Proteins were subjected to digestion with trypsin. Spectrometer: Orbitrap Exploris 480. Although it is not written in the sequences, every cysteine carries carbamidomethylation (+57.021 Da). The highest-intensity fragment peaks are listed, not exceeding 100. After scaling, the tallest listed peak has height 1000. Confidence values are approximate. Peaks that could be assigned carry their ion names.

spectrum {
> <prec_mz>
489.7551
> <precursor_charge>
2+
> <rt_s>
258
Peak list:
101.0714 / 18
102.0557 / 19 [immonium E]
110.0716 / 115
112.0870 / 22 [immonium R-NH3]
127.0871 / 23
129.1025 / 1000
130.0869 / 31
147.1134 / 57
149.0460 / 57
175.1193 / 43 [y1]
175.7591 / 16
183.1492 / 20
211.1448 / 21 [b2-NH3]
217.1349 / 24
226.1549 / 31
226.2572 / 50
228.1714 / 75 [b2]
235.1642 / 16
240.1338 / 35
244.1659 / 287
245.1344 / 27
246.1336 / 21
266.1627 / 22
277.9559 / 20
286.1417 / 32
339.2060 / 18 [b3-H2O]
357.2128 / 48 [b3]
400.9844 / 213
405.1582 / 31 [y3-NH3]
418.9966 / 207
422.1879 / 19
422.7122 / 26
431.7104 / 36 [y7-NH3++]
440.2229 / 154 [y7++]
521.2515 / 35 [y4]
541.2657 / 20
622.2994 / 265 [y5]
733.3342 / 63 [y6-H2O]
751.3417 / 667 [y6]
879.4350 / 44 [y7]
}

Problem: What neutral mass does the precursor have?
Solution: With 1.00728 as the proton mass, (m/z − 1.00728) × 2 = 977.496 Da.

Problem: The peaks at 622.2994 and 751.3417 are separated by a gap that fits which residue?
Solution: For a gap of 129.0423, the match is glutamate (E), with residue mass 129.0426.

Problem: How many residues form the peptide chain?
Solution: A total of 8 residues.

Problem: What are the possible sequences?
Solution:
#1 VKETVCSR (near certain, 99%)